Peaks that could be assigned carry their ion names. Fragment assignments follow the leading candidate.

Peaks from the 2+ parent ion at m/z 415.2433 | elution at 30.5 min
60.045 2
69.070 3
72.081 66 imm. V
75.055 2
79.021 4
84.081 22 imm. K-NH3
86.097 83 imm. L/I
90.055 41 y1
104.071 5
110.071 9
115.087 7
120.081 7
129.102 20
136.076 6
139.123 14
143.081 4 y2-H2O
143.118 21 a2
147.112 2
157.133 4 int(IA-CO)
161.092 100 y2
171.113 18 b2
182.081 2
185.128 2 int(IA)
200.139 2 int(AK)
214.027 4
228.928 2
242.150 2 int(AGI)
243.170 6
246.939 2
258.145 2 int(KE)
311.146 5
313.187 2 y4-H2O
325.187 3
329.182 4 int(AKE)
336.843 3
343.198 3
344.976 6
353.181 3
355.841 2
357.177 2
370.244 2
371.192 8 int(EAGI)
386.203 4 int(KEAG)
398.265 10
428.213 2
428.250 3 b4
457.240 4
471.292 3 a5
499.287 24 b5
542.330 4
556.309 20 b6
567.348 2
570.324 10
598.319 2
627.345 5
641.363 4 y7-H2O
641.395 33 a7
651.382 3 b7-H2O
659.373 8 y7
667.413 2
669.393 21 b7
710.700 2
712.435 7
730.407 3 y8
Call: VAKEAGIAA
Probability correct: 0.80
Also possible: AVVTGAAVAA, probability 0.20
Measured neutral mass: 828.472 Da

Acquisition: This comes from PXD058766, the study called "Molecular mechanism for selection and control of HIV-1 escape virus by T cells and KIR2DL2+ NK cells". Organisms in this study: Homo sapiens and Human immunodeficiency virus 1. Sample details: strain: CD4.221-C*12:02; material: B lymphoblastoid cells; treatment: HIV-1 NL4-3 PolV472A infection; genotype: virus Pol V472A mutant; time: 3 days post infection; extract: HLA class I peptides (W6/32 immunoprecipitation); fraction: odd fraction pool. Protease digestion: not performed. Spectra were acquired on Q Exactive HF.